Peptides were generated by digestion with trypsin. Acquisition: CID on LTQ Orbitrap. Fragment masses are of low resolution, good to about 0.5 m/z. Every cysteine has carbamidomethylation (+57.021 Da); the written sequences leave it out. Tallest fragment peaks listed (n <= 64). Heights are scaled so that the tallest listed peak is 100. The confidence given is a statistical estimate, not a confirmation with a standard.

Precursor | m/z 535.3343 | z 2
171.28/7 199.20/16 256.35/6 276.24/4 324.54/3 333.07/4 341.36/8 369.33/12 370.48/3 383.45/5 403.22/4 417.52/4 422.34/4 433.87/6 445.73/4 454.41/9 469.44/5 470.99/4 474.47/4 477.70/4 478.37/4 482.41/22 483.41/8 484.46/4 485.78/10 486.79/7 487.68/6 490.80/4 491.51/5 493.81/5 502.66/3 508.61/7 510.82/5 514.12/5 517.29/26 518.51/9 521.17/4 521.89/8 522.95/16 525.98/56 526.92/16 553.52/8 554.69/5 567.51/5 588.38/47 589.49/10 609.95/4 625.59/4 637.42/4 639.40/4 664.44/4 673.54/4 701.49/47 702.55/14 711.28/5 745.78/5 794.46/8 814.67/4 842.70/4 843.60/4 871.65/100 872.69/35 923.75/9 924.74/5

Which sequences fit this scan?
VVGLLAQLEK
Chance of being right: 99%

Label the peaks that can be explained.
171.28 a2; 199.20 b2; 256.35 b3; 276.24 y2; 341.36 a4; 369.33 b4; 370.48 b4 iso1; 454.41 a5; 482.41 b5; 483.41 b5 iso1; 485.78 y9++; 517.29 y4; 525.98 prec-H2O++; 553.52 b6; 588.38 y5; 589.49 y5 iso1; 664.44 b7-NH3; 701.49 y6; 702.55 y6 iso1; 871.65 y8; 872.69 y8 iso1; 923.75 b9; 924.74 b9 iso1

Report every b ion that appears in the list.
b2, b3, b4, b5, b6 and b9.

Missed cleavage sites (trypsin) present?
No.

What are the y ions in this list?
y2, y4, y5, y6, y8 and y9.

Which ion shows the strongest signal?
The peak at m/z 871.65 is assigned to y8, which represents the last 8 residues (GLLAQLEK), charge 1+.